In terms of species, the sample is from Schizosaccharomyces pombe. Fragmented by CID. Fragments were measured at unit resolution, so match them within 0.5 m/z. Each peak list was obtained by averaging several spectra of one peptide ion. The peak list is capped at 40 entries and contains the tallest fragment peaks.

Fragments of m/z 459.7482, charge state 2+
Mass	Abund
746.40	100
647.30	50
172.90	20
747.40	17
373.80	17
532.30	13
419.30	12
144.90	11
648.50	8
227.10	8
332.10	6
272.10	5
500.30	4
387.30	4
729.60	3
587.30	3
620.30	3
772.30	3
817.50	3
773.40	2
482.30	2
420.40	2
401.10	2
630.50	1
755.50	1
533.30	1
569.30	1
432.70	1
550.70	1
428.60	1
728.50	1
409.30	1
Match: TAVDLSGQK (almost certain, 99%)
PTMs: none
Elemental formula: C38H67N11O15
Calculated monoisotopic mass: 917.4818 Da
Matched intensity: 88%
Backbone bonds with an ion: 7 of 8
Protein: Probable electron transfer flavoprotein subunit beta (SPAC1805.02c, Q9UTH2)
Position in protein: 27-35
Residues the ladder does not order: G7-Q8
Fragment assignments:
332.10 y3
419.30 y4
532.30 y5
647.30 y6
746.40 y7
373.80 y7++
817.50 y8
172.90 b2
272.10 b3
387.30 b4
500.30 b5
587.30 b6
772.30 b8
144.90 a2
420.40 y4 iso1
533.30 y5 iso1
747.40 y7 iso1